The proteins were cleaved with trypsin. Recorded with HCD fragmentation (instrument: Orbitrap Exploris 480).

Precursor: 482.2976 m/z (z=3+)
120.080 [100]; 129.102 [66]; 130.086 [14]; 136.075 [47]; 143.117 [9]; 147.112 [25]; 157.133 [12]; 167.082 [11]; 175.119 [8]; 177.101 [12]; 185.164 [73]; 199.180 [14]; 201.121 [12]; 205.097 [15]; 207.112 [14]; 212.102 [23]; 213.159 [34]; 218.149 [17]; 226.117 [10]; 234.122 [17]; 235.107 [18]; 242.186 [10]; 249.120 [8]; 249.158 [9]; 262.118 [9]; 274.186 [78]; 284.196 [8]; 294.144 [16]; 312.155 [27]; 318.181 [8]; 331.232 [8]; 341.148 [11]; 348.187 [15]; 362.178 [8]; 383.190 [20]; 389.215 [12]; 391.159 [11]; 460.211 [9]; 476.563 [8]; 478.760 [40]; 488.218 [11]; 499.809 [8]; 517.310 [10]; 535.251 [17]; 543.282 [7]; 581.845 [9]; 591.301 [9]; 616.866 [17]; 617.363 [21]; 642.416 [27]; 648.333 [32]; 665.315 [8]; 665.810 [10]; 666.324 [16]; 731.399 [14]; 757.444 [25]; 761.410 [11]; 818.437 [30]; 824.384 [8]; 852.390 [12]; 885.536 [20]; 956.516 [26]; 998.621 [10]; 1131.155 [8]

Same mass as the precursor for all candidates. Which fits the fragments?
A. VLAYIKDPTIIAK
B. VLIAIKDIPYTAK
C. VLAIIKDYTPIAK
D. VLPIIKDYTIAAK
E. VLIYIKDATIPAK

A

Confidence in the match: firm, 99%
Fragment annotation:
ion	m/z
y1	147.112
y2	218.149
y3	331.232
y6	642.416
y7	757.444
y8	885.536
y9	998.621
y9++	499.809
y11++	616.866
b2	213.159
b3	284.196
y1-H2O	129.102
y1-NH3	130.086
y2-NH3	201.121
a2	185.164
immonium Y	136.075
y11++ M+1	617.363